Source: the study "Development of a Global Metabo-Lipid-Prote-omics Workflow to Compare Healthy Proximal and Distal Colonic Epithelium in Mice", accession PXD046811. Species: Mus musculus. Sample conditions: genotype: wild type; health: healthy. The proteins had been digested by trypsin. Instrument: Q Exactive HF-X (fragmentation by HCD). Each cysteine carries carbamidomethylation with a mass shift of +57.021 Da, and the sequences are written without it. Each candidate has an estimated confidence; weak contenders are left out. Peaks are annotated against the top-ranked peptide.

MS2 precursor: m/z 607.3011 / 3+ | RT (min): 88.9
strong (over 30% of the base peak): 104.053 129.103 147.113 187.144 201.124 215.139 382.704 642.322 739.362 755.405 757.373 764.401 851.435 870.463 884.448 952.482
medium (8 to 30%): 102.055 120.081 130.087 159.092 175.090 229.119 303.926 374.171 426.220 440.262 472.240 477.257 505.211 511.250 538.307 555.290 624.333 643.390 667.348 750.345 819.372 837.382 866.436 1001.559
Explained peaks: imm. E at 102.055 | imm. M at 104.053 | imm. F at 120.081 | y1-H2O at 129.103 | y1-NH3 at 130.087 | y1 at 147.113 | a2 at 201.124 | b2 at 229.119 | y4 at 440.262 | b4 at 472.240 | y5 at 555.290 | y6 at 642.322 | b6 at 750.345 | y7 at 755.405 | b7-H2O at 819.372 | b7 at 837.382 | y8-H2O at 866.436 | y8 at 884.448
Proposed peptides:
#1 DLKDFMSVELSDGHVK | firm, 99%
Chemical formula: C79H126N20O27S; Calculated mass: 1818.8822 Da; Precursor error: -0.4 ppm; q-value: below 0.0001; Source protein: Laminin subunit alpha-2 (Lama2, Q60675); Precursor neutral mass: 1818.881 Da; Order not fixed by the main ion series: D1-L2, K3-D4, F5-M6, G13-V15